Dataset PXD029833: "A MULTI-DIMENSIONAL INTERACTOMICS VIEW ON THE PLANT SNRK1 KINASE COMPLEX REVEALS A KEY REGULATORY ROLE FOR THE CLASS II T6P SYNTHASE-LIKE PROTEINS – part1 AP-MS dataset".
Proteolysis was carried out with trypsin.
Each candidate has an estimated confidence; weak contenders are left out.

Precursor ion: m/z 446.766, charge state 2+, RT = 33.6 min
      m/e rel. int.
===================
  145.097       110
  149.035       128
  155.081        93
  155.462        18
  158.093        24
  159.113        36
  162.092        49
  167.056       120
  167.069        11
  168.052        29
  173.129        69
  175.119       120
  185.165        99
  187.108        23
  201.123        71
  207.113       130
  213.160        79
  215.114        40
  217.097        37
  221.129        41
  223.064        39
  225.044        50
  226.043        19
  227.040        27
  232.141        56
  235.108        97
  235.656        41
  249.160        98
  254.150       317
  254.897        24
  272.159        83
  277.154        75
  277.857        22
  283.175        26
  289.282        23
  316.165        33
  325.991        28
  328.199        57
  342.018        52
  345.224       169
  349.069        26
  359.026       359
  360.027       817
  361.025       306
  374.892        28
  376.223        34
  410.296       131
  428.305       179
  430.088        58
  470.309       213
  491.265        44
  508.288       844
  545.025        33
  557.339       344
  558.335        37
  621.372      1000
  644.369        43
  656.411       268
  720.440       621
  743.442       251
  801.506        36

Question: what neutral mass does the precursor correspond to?
Neutral mass = 2 × (m/z − 1.00728) = 891.517 Da.

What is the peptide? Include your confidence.
1) ATVLYIGR	near certain, 99%

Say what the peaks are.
{"145.097": "a2", "155.081": "b2-H2O", "158.093": "y1-NH3", "173.129": "internal TV-CO", "175.119": "y1", "185.165": "internal VL-CO", "201.123": "internal TV", "213.160": "internal VL", "215.114": "y2-NH3", "232.141": "y2", "249.160": "internal LY-CO", "254.150": "b3-H2O", "272.159": "b3", "277.154": "internal LY", "328.199": "y3-NH3", "345.224": "y3", "376.223": "internal VLY", "491.265": "y4-NH3", "508.288": "y4", "621.372": "y5", "720.440": "y6"}

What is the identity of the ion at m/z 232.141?
m/z: 232.141 | Ion: y2 | Description: the last 2 residues (GR), charge 1+

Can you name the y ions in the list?
y1, y2, y3, y4, y5 and y6.

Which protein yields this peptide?
AT5g04600/T32M21_200 (T32M21_200, Q9LZ65), residues 59 to 66.